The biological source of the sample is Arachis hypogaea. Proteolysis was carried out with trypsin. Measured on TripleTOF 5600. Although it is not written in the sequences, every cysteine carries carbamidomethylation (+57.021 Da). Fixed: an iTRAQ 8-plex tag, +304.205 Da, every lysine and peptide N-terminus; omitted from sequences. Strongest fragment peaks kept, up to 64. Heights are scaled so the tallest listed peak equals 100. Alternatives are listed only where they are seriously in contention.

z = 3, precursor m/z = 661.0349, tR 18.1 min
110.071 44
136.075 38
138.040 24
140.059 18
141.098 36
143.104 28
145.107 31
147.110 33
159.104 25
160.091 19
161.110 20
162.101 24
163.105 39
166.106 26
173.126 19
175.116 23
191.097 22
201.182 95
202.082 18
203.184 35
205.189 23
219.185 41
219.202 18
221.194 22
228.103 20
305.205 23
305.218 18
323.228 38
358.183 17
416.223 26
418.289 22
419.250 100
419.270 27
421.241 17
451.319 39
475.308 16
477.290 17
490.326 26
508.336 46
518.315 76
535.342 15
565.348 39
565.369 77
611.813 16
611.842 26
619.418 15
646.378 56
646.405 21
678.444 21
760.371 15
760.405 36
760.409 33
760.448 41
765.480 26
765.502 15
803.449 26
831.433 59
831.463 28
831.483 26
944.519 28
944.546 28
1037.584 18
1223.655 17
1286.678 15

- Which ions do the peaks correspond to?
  [(419.250, "b(1)"), (565.369, "y(3)"), (518.315, "b(2)"), (646.378, "b(3)"), (508.336, "y(2)"), (451.319, "y(1)"), (831.463, "b(5)"), (944.546, "b(6)"), (490.326, "a(2)"), (765.480, "y(5)"), (678.444, "y(4)"), (1037.584, "y(8)"), (1286.678, "b(10)-17")]

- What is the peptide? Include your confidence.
  * NVQNALNSASLGGK - high

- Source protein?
  glucan endo-1,3-beta-D-glucosidase (Ahy_A07g036300, A0A445CFT6), residues 147 to 160 (shared; other genes: 1).